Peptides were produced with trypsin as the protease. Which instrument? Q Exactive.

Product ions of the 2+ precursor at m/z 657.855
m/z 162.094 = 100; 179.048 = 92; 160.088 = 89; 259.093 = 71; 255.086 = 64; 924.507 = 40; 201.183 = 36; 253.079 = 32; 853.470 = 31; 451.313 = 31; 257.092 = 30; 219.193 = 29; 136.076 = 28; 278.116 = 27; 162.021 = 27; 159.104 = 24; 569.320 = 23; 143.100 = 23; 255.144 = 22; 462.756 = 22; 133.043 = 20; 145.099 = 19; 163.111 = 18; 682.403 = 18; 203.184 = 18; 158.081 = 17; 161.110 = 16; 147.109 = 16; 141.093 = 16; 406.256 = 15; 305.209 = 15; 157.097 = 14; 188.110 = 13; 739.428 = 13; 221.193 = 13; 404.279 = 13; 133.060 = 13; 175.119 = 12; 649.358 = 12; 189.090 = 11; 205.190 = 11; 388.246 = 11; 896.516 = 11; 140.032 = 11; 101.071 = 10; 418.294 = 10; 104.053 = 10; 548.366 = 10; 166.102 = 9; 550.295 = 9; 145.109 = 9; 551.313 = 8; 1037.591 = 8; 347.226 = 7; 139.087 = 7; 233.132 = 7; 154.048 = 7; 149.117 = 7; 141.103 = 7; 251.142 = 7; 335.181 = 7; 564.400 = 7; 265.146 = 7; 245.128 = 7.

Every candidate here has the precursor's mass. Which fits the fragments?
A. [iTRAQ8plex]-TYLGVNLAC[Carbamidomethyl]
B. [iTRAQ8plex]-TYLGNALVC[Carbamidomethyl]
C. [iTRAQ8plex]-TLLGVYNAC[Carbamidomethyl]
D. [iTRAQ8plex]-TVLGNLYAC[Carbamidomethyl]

[iTRAQ8plex]-TYLGNALVC[Carbamidomethyl], choice B. Number of matched b and y ions: 5 for A, 9 for B, 2 for C and 2 for D.

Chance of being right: 99%
Peak identities:
  133.043 C(cam) immonium
  136.076 Y immonium
  179.048 y1
  278.116 y2
  406.256 b1
  551.313 b2-H2O
  569.320 b2
  682.403 b3
  739.428 b4
  853.470 b5
  896.516 a6
  924.507 b6
  1037.591 b7